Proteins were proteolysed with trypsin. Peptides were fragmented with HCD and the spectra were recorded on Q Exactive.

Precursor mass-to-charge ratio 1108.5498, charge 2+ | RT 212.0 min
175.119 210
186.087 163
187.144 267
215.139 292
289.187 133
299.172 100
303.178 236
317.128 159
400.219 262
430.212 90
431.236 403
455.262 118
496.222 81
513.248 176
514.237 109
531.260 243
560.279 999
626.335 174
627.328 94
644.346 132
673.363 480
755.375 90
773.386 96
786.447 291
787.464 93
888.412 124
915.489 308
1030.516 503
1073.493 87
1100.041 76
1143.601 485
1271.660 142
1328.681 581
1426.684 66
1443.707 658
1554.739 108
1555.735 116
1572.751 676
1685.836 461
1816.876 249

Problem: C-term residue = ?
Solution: It is arginine (R).

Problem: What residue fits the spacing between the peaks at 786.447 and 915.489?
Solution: A difference of 129.042 is observed; it matches glutamate (E), residue mass 129.043.

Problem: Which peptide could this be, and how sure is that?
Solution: TLGQMLEDGQLDELIEQQR
Confidence: near certain
Not ruled out: none found

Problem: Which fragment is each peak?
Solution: 175.12 y1; 186.09 int GQ; 187.14 a2; 215.14 b2; 299.17 int LGQ; 303.18 y2; 317.13 int GQM; 400.22 b4; 430.21 int LGQM; 431.24 y3; 513.25 b5-H2O; 514.24 b5-NH3; 531.26 b5; 560.28 y4; 626.34 b6-H2O; 644.35 b6; 673.36 y5; 755.38 b7-H2O; 773.39 b7; 786.45 y6; 888.41 b8; 915.49 y7; 1030.52 y8; 1073.49 b10; 1100.04 precursor-NH3^2; 1143.60 y9; 1271.66 y10; 1328.68 y11; 1426.68 y12-NH3; 1443.71 y12; 1554.74 y13-H2O; 1555.74 y13-NH3; 1572.75 y13; 1685.84 y14; 1816.88 y15

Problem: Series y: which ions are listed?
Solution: y1, y2, y3, y4, y5, y6, y7, y8, y9, y10, y11, y12, y13, y14 and y15.

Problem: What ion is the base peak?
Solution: The signal at m/z 560.279 is annotated y4: the last 4 residues (EQQR), charge 1+.